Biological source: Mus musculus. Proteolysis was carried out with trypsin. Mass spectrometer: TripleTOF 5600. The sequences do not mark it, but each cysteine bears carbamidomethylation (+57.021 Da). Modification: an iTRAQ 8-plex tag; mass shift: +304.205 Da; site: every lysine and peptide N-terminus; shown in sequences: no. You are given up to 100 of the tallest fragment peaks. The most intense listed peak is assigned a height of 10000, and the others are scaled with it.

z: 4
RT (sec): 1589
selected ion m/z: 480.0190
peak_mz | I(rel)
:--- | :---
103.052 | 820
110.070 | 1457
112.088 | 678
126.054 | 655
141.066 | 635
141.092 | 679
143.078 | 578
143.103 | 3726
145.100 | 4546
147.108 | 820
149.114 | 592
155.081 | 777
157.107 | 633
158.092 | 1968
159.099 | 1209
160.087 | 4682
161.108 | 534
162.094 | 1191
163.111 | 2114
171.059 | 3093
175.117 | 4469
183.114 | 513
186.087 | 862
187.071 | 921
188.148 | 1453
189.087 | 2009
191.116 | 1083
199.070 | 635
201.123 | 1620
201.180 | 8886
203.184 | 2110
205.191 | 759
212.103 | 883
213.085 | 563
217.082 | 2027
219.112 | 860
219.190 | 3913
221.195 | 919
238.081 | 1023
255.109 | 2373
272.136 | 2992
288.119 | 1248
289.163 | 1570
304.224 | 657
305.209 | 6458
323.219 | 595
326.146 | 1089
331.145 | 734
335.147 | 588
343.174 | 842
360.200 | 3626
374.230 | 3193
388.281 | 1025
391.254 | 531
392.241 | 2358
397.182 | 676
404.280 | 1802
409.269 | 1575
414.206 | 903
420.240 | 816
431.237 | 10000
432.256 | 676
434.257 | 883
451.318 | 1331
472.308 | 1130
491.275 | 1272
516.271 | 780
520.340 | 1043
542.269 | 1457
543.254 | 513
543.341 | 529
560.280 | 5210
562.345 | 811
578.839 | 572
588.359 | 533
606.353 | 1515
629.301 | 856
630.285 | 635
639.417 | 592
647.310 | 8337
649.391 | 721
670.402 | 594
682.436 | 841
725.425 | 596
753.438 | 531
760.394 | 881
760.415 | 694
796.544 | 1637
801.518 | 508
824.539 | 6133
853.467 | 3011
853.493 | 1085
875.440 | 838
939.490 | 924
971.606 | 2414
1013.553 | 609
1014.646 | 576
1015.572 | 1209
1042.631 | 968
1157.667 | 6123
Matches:
1) SKFADLSEAANR [very high]
Formula: C69[13C]14H137N23[15N]2O26
Monoisotopic mass: 1916.0577 Da
Matched intensity: 43%
Backbone bonds with an ion: 11 of 11
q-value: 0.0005
Protein match: Vimentin (Vim, P20152)
Position in protein: 293-304
Species: Mus musculus
Precursor neutral mass: 1916.047 Da
Order not fixed by the main ion series: none
Identified fragments: 175.117 y1 +R; 289.163 y2 +N; 360.200 y3 +A; 431.237 y4 +A; 560.280 y5 +E; 647.310 y6 +S; 760.394 y7 +L; 392.241 b1 +S; 824.539 b2 +K; 971.606 b3 +F; 1042.631 b4 +A; 1157.667 b5 +D; 157.107 y1-18; 158.092 y1-17; 272.136 y2-17; 343.174 y3-17; 414.206 y4-17; 542.269 y5-18; 543.254 y5-17; 629.301 y6-18; 630.285 y6-17; 670.402 b7-18(2+); 796.544 a2; 1014.646 a4; 288.119 int(SEA); 112.088 imm. R-17; 305.209 cleaved tag